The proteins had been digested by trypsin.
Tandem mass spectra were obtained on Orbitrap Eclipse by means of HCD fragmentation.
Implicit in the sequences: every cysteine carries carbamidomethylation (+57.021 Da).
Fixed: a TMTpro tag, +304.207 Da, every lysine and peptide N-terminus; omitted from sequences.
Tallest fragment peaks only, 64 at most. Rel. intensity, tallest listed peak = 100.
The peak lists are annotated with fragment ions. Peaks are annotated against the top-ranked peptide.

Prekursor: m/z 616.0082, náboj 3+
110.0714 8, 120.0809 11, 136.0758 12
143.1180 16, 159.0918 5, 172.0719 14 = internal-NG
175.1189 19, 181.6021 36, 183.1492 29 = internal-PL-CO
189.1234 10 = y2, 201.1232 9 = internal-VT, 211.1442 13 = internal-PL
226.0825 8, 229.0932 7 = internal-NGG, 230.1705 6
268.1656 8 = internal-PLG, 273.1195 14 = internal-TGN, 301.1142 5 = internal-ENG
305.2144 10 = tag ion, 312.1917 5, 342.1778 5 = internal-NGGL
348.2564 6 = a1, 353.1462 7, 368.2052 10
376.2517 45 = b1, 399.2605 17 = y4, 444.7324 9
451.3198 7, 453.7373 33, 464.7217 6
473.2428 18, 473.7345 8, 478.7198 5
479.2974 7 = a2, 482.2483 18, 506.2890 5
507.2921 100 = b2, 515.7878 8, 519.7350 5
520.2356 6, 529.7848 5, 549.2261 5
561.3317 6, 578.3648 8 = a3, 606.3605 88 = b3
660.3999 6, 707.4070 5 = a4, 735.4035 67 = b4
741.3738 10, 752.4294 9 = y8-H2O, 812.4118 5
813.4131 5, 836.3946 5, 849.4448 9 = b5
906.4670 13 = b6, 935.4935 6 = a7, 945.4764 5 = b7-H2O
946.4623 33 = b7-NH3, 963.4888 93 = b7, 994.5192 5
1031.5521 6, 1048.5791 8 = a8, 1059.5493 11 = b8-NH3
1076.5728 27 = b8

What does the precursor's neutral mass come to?
Evaluating 3 × (m/z − 1.00728) gives 1845.003 Da.

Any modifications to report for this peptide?
None to report.

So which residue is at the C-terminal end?
Leucine or isoleucine, L/I.

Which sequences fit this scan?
{"AMVENGGLVTGNPLGI": 0.99}

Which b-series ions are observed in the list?
b1, b2, b3, b4, b5, b6, b7 and b8.